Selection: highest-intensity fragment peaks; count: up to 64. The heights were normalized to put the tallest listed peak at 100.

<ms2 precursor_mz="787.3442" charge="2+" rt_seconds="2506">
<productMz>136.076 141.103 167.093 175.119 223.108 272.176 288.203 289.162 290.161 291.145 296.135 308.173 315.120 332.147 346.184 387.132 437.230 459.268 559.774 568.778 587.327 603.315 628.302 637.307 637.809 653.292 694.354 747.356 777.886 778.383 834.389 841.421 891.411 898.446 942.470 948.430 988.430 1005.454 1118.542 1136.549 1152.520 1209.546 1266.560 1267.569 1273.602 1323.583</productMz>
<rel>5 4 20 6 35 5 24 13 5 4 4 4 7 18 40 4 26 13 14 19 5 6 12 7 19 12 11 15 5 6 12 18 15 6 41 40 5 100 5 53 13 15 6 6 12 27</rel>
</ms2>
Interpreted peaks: 175.119 = y1 +R, 289.162 = y3 +GG, 346.184 = y4 +G, 459.268 = y5 +L, 587.327 = y6 +Q, 747.356 = y7 +C[+57.0215], 834.389 = y8 +S, 891.411 = y9 +G, 948.430 = y10 +G, 1005.454 = y11 +G, 1152.520 = y12 +F, 1209.546 = y13 +G, 1266.560 = y14 +G, 1323.583 = y15 +G, 988.430 = y11-NH3, 653.292 = y15-H2O 2+, 223.108 = a2, 136.076 = immonium Y, 1267.569 = y14 isotope
First choice: SYGGGFGGGSC[+57.0215]QLGGGR (prob. 0.99)
PTMs: carbamidomethylation on C11 | Calculated mass: 1572.6739 Da | Precursor mass error: -0.1 ppm | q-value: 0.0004 | Termini: one end was not made by the enzyme | Order taken from the database: S1-Y2

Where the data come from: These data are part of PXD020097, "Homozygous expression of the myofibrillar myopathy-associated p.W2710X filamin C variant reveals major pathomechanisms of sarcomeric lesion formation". Sample species: Mus musculus. The sample: material: soleus muscle fiber sarcoplasm, laser-microdissected; extract: tryptic digest. The enzyme used for digestion was trypsin. Note that the instrument was Q Exactive.